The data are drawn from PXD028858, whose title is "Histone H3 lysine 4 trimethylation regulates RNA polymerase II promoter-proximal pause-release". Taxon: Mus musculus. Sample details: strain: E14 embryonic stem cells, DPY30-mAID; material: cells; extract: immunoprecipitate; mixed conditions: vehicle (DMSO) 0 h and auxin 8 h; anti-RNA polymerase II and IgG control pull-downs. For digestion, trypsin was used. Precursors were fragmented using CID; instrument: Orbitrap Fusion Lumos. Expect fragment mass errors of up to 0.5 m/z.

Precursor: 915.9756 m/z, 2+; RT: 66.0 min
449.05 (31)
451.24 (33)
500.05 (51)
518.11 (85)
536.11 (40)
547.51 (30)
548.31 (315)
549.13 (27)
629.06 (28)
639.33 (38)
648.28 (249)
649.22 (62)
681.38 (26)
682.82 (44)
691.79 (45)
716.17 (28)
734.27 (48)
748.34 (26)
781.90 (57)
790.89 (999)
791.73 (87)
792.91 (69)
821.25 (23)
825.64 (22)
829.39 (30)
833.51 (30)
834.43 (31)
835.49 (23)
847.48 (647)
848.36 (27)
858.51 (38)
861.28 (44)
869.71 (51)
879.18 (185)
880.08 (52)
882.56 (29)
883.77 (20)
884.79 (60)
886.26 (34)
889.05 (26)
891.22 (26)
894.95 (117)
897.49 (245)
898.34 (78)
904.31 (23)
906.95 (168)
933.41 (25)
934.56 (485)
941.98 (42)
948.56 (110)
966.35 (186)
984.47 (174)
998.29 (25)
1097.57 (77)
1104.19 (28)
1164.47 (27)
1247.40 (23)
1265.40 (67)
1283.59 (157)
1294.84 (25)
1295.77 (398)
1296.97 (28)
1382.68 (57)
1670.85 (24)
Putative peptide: YSPTSPTYSPTTPK[TMTpro] (prob. 0.99)
Modifications: a TMTpro tag on K14; Monoisotopic mass: 1829.9372 Da; Precursor error: -0.3 ppm; Intensity explained: 76%; Protein match: DNA-directed RNA polymerase II subunit RPB1 (Polr2a, P08775); Neutral mass: 1829.937 Da; Stretches of unproven order: P3-T4, P6-T7, P10-T12
Interpreted peaks: y1 451.24 | y2 548.31 | y5 847.48 | y6 934.56 | y7 1097.57 | y9 1295.77 | y9(2+) 648.28 | y10 1382.68 | y12(2+) 790.89 | y13(2+) 834.43 | b4 449.05 | b5 536.11 | b7 734.27 | b8 897.49 | b9 984.47 | b12 1283.59 | b5-H2O 518.11 | b7-H2O 716.17 | b8-H2O 879.18 | b9-H2O 966.35 | b11-H2O 1164.47 | prec-H2O(2+) 906.95 | y2+i 549.13 | y5+i 848.36 | b8-H2O+i 880.08 | b8+i 898.34 | y9+i 1296.97